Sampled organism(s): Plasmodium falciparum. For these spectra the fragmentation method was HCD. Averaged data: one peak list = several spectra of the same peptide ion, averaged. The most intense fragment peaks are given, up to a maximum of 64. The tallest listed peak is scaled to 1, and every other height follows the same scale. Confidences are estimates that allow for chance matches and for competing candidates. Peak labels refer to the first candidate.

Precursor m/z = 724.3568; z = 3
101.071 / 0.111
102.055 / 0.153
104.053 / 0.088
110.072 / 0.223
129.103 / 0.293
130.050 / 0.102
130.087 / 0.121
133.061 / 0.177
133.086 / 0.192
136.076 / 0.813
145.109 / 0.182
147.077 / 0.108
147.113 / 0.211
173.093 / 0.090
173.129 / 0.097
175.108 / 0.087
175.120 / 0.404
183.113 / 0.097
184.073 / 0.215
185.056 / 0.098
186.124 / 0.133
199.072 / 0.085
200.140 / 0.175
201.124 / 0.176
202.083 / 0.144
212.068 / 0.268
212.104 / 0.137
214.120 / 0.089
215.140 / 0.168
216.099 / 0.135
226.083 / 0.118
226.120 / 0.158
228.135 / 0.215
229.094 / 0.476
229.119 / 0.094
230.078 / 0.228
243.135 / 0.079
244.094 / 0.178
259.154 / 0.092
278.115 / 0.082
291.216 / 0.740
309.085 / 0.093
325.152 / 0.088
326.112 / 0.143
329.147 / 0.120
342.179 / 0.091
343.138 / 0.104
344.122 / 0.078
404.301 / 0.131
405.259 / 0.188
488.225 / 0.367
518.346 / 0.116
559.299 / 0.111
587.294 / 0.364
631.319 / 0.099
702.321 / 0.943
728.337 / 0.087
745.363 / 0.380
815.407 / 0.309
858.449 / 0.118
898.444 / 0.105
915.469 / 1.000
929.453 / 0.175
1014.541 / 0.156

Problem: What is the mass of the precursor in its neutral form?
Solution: From (m/z − 1.00728) × 3 we get 2170.049 Da.

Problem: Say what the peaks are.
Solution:
- 175.120: y(1) +R
- 631.319: y(5)
- 745.363: y(6) +N
- 858.449: y(7) +I
- 915.469: y(8) +G
- 1014.541: y(9) +V
- 488.225: b(3) +[iTRAQ4plex]-DNN
- 587.294: b(4) +V
- 702.321: b(5) +D
- 815.407: b(6) +I
- 929.453: b(7) +N
- 728.337: y(6)-NH3
- 898.444: y(8)-NH3
- 559.299: a(4)
- 329.147: internal-NVD
- 342.179: internal-INN
- 343.138: internal-NNN
- 145.109: cleaved tag

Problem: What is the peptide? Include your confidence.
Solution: [iTRAQ4plex]-DNNVDINNNVGINNNLDR
Match probability: 99%

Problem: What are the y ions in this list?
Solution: y1, y5, y6, y7, y8 and y9.

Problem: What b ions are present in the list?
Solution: b3, b4, b5, b6 and b7.

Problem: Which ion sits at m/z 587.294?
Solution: It is b(4) at m/z 587.294: the first 4 residues (DNNV), charge 1+.